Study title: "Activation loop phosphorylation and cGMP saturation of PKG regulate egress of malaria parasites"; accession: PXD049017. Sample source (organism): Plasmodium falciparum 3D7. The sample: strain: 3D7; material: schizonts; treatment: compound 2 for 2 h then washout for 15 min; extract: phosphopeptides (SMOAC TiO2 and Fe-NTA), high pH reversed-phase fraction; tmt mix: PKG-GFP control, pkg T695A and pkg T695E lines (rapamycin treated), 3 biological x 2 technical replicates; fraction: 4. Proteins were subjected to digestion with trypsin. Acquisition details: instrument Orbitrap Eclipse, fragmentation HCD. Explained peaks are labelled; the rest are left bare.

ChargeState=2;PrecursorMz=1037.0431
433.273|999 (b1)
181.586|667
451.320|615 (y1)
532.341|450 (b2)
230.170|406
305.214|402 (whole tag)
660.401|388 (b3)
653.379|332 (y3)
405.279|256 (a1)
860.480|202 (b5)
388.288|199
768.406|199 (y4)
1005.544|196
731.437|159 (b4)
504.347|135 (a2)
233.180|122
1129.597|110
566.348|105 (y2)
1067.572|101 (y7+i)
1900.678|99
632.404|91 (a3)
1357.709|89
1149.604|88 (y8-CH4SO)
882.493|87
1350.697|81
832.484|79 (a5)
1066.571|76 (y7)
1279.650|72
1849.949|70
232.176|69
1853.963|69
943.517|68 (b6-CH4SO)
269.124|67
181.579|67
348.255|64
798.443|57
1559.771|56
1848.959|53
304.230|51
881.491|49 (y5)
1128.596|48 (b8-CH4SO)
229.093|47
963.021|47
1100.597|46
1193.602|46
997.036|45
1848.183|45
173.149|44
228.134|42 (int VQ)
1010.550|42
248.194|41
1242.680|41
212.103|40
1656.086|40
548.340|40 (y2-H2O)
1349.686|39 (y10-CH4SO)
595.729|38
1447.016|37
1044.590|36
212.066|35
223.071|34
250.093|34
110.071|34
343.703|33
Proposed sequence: [TMTpro]-QVQAEM[Oxidation]GQIDSDK[TMTpro]
Chance of being right: 0.99
Chemical formula: C74[13C]14H147N19[15N]4O31S; Mass error: +0.5 ppm; Explained intensity: 58%; Bond coverage: 11 of 12; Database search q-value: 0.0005; Protein match: Endoplasmic reticulum-resident calcium binding protein (ERC, Q8IIR7); Taxon: Plasmodium falciparum; Measured neutral mass: 2072.072 Da